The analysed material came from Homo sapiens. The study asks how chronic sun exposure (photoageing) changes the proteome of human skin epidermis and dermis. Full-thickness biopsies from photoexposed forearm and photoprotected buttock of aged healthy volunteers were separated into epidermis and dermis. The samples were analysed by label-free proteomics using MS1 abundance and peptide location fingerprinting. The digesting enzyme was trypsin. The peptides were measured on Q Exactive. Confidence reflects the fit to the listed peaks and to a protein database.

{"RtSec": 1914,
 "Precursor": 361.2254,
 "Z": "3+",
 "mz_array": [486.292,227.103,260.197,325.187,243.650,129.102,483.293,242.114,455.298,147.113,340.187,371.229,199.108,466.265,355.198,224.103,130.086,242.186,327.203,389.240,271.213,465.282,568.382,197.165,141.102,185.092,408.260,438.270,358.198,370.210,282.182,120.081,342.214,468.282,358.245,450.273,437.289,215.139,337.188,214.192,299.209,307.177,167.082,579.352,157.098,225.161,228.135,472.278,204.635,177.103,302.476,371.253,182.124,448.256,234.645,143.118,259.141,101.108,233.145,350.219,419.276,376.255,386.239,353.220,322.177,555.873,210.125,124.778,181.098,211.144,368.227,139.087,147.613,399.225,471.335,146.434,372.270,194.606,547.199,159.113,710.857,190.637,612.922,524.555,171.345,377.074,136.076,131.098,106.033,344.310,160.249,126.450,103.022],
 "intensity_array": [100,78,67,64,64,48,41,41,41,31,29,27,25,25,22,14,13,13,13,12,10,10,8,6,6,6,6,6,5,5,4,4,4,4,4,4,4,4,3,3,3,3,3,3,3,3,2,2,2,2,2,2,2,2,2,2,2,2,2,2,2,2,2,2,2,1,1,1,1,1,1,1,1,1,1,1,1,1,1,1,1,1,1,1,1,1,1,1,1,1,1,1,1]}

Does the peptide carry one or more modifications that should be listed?
None.

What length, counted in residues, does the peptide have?
10 residues in total.

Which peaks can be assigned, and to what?
mz,ion
147.113,y1
260.197,y2
389.240,y3
486.292,y4
243.650,y4++
242.186,b2
483.293,b5
468.282,b9++
129.102,y1-H2O
130.086,y1-NH3
371.229,y3-H2O
234.645,y4-H2O++
225.161,b2-NH3
408.260,b4-H2O
204.635,b4-H2O++
465.282,b5-H2O
466.265,b5-NH3
233.145,b5-H2O++
579.352,b6-NH3
101.108,a1
214.192,a2
455.298,a5
157.098,internal-PS-CO
167.082,internal-PS-H2O
185.092,internal-PS
199.108,internal-PE-CO
211.144,internal-IP
224.103,internal-PSG-H2O
227.103,internal-PE
242.114,internal-PSG
322.177,internal-LPE-H2O
340.187,internal-LPE
355.198,internal-IPSG

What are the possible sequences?
KIPSGLPELK - 0.99

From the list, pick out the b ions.
b2, b5 and b9.